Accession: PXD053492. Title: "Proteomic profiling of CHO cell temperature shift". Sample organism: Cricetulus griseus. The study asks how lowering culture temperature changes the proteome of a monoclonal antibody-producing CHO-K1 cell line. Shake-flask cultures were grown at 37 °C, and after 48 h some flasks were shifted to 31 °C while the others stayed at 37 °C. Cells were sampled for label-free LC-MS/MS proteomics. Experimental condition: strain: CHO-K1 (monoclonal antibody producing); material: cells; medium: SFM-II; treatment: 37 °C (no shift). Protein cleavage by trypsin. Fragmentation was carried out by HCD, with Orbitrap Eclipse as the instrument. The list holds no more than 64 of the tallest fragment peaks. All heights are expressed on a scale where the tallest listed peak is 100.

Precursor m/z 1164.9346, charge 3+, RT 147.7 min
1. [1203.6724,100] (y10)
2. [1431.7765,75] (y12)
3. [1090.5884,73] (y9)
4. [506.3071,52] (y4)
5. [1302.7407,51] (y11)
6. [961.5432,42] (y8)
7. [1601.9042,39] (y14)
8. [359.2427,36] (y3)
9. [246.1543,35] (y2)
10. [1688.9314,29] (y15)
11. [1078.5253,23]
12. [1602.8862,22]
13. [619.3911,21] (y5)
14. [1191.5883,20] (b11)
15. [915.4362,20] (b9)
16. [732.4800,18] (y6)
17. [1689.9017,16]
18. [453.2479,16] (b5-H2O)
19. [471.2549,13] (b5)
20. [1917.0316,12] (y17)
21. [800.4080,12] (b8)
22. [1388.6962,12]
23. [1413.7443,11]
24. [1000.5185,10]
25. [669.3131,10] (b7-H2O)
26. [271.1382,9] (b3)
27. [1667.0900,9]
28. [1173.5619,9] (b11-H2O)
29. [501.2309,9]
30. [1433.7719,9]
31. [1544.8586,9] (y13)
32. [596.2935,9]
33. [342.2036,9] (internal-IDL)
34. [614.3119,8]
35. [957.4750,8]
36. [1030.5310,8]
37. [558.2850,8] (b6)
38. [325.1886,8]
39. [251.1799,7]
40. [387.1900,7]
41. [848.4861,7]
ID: AAQSLSELDYLSQGIDLSGIEVIENDLLFIAR
Conf.: firm
Molecular formula: C155H250N38O53; Calculated monoisotopic mass: 3491.8035 Da; Share of listed intensity explained: 79%; Bonds covered: 20 of 31; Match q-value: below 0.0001; Species: Cricetulus griseus; Measured neutral mass: 3491.782 Da; Order not fixed by the main ion series: A1-Q3, S4-L5, E7-L8, Y10-L11, S12-I15, D16-L17, N25-D26, A31-R32